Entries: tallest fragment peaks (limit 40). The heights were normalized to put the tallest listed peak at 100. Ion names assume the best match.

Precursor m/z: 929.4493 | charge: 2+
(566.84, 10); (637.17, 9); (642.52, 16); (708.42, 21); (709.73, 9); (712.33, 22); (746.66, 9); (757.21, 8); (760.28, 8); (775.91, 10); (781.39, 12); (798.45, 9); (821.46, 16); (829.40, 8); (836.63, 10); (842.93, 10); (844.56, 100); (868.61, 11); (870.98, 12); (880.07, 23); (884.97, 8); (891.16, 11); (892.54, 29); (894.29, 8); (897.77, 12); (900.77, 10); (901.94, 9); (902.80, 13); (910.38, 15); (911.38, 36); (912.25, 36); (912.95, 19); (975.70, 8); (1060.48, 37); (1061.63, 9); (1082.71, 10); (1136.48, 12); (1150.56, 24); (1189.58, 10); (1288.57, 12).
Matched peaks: 708.42 -> y6, 821.46 -> y7 +L, 892.54 -> y8 +A, 1060.48 -> y10 +PA, 1288.57 -> y13 +GGN, 760.28 -> y15++ +AC[Carbamidomethyl], 844.56 -> y17++ +PA, 798.45 -> b9, 1150.56 -> b13, 781.39 -> b9-NH3, 1061.63 -> y10 isotope
Putative IDs:
  GLPAAC[Carbamidomethyl]GGNPAALSNC[Carbamidomethyl]SLK (high, 90%)
Chemical formula: C76H128N24O26S2
Monoisotopic mass: 1856.8873 Da
Precursor error: -1.8 ppm
Matched intensity: 42%
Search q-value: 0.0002
Neutral mass: 1856.884 Da

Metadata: For digestion, trypsin was used. MS/MS fragmentation: CID. Fragment masses are of low resolution, good to about 0.5 m/z.